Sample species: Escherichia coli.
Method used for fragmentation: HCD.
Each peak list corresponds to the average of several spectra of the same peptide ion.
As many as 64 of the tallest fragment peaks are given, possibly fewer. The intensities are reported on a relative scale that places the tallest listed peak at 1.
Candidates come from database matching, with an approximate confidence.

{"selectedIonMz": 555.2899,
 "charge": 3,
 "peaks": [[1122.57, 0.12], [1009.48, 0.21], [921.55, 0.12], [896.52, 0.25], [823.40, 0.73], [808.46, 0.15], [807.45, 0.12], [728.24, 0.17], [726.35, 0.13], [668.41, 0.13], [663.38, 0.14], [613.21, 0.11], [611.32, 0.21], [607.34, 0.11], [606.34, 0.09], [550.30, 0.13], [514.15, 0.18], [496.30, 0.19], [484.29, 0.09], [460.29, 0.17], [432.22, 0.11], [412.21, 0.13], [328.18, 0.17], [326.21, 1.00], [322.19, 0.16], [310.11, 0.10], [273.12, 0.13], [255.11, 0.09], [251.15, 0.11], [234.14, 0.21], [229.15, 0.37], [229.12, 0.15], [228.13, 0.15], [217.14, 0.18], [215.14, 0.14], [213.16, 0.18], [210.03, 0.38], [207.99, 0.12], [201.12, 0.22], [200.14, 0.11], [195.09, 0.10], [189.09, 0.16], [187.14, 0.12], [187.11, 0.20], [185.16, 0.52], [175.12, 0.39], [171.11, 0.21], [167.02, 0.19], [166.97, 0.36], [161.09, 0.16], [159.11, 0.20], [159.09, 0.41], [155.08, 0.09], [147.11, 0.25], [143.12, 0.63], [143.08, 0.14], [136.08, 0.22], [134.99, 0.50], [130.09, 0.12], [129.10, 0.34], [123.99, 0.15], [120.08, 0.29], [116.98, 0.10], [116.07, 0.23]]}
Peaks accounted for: 143.12 a2, 159.09 imm(W), 171.11 b2, 175.12 y1, 200.14 a3, 228.13 b3, 255.11 int(GSQ-H2O), 273.12 int(GSQ), 322.19 int(ALH), 412.21 y7 2+, 496.30 y4, 611.32 y5, 726.35 y6, 823.40 y7, 1009.48 y8, 1122.57 y9
Peptide call: AVGSQVLWPDDALHR [confident]
Bonds covered: 9 of 14
Stretches of unproven order: A1-V2, S4-V6, A12-H14